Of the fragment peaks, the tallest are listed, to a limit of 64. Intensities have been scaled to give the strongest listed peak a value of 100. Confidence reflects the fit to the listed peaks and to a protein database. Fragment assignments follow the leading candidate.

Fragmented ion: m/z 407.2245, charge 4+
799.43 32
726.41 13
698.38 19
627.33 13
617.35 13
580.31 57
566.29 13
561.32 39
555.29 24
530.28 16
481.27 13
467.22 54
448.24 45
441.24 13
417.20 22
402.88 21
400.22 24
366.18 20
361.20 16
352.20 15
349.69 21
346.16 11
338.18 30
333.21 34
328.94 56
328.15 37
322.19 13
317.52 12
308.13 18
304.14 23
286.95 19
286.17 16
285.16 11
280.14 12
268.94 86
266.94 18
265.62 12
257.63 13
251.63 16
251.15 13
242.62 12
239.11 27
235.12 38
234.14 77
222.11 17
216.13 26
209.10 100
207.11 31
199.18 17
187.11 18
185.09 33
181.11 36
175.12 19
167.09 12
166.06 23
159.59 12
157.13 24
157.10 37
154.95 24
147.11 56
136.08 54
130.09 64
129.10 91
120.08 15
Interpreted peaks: 147.11 is y1+ +K; 234.14 is y2+ +S; 333.21 is y3+ +V; 448.24 is y4+ +D; 561.32 is y5+ +L; 698.38 is y6+ +H; 349.69 is y6++; 799.43 is y7+ +T; 400.22 is y7++; 617.35 is y11++; 481.27 is y13+++ +HA; 361.20 is y13++++; 185.09 is b2+ +SP; 265.62 is b5++ +HAH; 129.10 is y1-H2O+; 130.09 is y1-NH3+; 216.13 is y2-H2O+; 304.14 is b3-H2O+; 157.10 is a2+; 280.14 is internal-AHA; 322.19 is internal-HAL; 346.16 is internal-HAH; 352.20 is internal-ITH; 366.18 is internal-HLD; 417.20 is internal-HAHA; 467.22 is internal-THLD; 627.33 is internal-PHAHAL
Assignment: SPHAHALITHLDVSK 0.99
Calculated monoisotopic mass: 1624.8685 Da
Precursor error: +0.2 ppm
Matched intensity: 46%
Cleavages seen: 10 of 14
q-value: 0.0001
Order not fixed by the main ion series: S1-P2, H3-A4, A6-I8

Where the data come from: Source organism: Escherichia coli. The proteins had been digested by trypsin. Fragmentation was carried out by HCD, with Q Exactive as the instrument.